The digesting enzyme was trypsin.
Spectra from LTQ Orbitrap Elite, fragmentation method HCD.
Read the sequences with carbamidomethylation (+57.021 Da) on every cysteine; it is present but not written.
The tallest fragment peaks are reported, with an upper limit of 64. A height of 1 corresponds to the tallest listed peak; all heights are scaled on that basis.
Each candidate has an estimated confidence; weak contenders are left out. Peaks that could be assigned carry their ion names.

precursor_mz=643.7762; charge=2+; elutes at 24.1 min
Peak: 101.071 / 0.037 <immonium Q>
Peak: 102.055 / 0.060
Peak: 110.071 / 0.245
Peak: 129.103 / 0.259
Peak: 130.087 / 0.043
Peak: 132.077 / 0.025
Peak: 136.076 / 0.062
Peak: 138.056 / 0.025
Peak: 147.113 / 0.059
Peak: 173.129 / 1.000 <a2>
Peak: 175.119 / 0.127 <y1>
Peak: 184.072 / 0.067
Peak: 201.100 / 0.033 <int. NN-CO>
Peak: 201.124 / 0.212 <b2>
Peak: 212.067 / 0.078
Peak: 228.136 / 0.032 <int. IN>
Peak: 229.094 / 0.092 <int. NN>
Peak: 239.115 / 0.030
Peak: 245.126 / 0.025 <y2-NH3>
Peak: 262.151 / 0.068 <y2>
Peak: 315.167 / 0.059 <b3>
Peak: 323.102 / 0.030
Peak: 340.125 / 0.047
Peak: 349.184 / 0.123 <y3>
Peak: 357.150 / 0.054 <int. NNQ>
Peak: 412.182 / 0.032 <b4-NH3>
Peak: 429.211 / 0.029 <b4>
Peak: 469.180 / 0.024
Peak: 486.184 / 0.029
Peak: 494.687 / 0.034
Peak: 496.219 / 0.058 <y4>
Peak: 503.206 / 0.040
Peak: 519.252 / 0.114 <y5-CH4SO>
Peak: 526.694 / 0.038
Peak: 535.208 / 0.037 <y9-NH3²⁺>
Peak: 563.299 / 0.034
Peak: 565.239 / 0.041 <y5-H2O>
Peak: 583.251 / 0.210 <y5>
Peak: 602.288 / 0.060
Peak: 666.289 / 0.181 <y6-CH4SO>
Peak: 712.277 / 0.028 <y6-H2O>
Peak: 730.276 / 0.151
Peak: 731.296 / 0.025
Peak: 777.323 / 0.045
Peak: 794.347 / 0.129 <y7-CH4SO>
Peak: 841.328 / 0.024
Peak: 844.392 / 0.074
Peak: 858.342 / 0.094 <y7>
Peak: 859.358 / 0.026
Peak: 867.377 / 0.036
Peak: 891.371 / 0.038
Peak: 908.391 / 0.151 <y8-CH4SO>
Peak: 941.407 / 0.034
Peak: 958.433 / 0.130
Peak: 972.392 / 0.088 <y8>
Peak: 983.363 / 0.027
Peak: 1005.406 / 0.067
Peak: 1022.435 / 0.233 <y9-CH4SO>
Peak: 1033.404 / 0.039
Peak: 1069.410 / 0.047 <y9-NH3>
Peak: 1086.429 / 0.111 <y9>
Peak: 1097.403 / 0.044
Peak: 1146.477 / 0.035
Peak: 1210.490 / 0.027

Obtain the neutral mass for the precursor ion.
Taking the proton mass 1.00728 off the m/z and then multiplying by 2 gives 1285.538 Da.

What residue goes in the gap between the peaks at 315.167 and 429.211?
gap=114.044; residue=asparagine (N); residue mass=114.043

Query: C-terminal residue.
R, that is, arginine.

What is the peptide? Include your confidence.
SINNQM(ox)SM(ox)SSR
Match probability: 99%
Alternative assignments: none in contention

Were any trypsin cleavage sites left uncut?
No missed cleavages.

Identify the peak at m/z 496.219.
That's y4 at m/z 496.219, in other words the last 4 residues (MSSR), charge 1+.

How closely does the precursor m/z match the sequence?
Against the calculated m/z of 643.7768, the error is -1.0 ppm.

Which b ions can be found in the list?
b2, b3 and b4.